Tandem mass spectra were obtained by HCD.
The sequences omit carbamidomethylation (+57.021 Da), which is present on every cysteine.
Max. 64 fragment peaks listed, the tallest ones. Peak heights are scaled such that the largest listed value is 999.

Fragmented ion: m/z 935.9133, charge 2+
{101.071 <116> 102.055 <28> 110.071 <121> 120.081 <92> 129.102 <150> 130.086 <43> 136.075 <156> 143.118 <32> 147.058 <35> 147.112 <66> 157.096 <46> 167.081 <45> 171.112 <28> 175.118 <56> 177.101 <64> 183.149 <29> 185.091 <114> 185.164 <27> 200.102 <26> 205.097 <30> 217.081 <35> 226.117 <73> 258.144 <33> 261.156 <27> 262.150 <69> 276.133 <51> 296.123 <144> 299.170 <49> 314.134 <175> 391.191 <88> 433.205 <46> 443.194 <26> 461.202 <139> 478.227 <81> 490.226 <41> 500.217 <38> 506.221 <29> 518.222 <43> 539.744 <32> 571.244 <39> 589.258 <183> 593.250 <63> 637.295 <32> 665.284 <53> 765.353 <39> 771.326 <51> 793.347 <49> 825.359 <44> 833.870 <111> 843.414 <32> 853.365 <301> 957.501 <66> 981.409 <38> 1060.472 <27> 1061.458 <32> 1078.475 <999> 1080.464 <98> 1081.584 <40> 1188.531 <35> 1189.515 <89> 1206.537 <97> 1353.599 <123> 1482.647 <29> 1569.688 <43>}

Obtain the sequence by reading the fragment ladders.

The precursor sits at m/z 935.9133 with charge 2+, so the neutral mass is 1869.812 Da.

Beginning at water plus a proton (19.018), read the y ions from the C-terminus:
y1 175.118: +156.100 = R
y2 262.150: +87.032 = S
y3 391.191: +129.041 = E
y4 506.221: +115.030 = D
y5 593.250: +87.029 = S
y7 853.365: +260.115 = tentatively L/I + M(+15.99), or P + Y, order unknown
y8 981.409: +128.044 = Q
y9 1078.475: +97.066 = P
y10 1206.537: +128.062 = Q
y11 1353.599: +147.062 = F
y12 1482.647: +129.048 = E
y13 1569.688: +87.041 = S
Going from the last y ion to the whole peptide (MH+): 301.13 = an unassigned stretch

b ladder, read from the N-terminal end, beginning with a proton (1.007):
b2 205.097: +204.090 = tentatively F + G, order unknown
b 518.222: +313.125 = an unassigned stretch
b 665.284: +147.062 = F
b 793.347: +128.063 = Q

Between the cleavages of b 205.097 and y 1569.688, by the precursor mass: 97.04 = P

Result: [gap 204.090]PSEFQPQ[gap 260.115]SDESR, incomplete where a mass is shown.

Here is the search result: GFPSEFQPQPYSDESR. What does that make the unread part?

GF accounts for the 204.090 gap (calc. 204.090).
PY accounts for the 260.115 gap (calc. 260.116).
The peptide's calculated mass is 1869.817 Da.

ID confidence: 0.99
Interpreted peaks: y1 +R (175.118), y2 +S (262.150), y3 +E (391.191), y4 +D (506.221), y5 +S (593.250), y7 +PY (853.365), y8 +Q (981.409), y9 +P (1078.475), y9²⁺ (539.744), y10 +Q (1206.537), y11 +F (1353.599), y12 +E (1482.647), y13 +S (1569.688), y14²⁺ +P (833.870), b2 +GF (205.097), b5 +PSE (518.222), b6 +F (665.284), b7 +Q (793.347), y9-H2O (1060.472), y9-NH3 (1061.458), y10-H2O (1188.531), y10-NH3 (1189.515), y14-NH3²⁺ (825.359), b5-H2O (500.217), a2 (177.101), a5 (490.226), a6 (637.295), a7 (765.353), PS-CO internal (157.096), PS-H2O internal (167.081), PS internal (185.091), SE internal (217.081), QP internal (226.117), FQ internal (276.133), PSE-H2O internal (296.123), PSE internal (314.134), FPSE internal (461.202), PSEFQ internal (589.258), Imm-Q (101.071), Imm-E (102.055), Imm-F (120.081), Imm-Y (136.075)